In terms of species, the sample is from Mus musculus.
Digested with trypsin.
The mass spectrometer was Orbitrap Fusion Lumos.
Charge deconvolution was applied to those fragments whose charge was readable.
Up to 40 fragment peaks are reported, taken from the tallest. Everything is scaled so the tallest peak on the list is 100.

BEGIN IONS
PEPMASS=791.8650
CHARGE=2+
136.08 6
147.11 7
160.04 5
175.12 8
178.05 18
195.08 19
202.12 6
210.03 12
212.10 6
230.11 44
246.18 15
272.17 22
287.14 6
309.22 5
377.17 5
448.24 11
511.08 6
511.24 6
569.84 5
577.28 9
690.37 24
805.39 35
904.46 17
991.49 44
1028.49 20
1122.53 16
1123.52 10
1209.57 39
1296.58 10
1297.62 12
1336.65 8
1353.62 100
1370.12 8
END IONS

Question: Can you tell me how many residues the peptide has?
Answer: 15 amino acid residues.

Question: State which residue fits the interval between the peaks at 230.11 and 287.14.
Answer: The residue matching the gap of 57.03 is glycine (G), residue mass 57.02.

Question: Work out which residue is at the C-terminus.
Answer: It is lysine (K).

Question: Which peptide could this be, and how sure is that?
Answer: TQGSSMSVDLESDVK
Posterior probability: 99%

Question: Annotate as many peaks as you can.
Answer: y(13) (1353.62), y(9) (991.49), b(2) (230.11), y(11) (1209.57), y(7) (805.39), y(6) (690.37), y(8) (904.46), y(10) (1122.53), y(2) (246.18), y(4) (448.24), y(5) (577.28), y(1) (147.11), b(2)-18 (212.10), b(3) (287.14), a(2) (202.12)

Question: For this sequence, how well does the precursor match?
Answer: m/z calculated: 791.8669. Resulting error: -2.4 ppm.

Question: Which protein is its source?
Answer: DNA topoisomerase 2-alpha (Top2a, Q8CCE5), residues 868 to 882.

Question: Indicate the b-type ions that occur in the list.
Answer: b2 and b3.

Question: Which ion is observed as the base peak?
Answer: The signal at m/z 1353.62 is annotated y(13): the last 13 residues (GSSMSVDLESDVK), charge 1+.